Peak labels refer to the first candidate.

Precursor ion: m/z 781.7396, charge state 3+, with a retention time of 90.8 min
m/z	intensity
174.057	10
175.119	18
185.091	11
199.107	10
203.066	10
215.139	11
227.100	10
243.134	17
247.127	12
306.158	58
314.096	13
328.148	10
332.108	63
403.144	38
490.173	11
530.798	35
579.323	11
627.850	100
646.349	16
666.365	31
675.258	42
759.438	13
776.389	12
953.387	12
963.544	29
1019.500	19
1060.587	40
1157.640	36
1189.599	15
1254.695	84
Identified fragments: y1 = 175.12; internal-PS = 185.09; internal-TP = 199.11; internal-SD = 203.07; internal-IT = 215.14; b3-H2O = 314.10; b3 = 332.11; b4 = 403.14; b5 = 490.17; y9++ = 530.80; y10++ = 579.32; y11++ = 627.85; y5 = 666.37; b7 = 675.26; y8 = 963.54; y9 = 1060.59; y10 = 1157.64; y11 = 1254.70
Candidate sequences:
1. (+42.01)-SSDASQGVITTPPPPSIPHKER | 0.90
Modified residues: acetylation on the N-terminus | Chemical formula: C101H163N29O35 | Monoisotopic mass: 2342.1866 Da | Precursor mass error: +4.4 ppm | Matched intensity: 74% | Neutral mass: 2342.197 Da | Order not shown by the fragments: S1-D3, Q6-G7, V8-T11, P15-I17, P18-E21

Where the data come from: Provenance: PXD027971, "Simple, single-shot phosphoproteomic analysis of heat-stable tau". Species listed for the study: Macaca mulatta and Rattus norvegicus. Cleaved with trypsin. MS instrument: Q Exactive.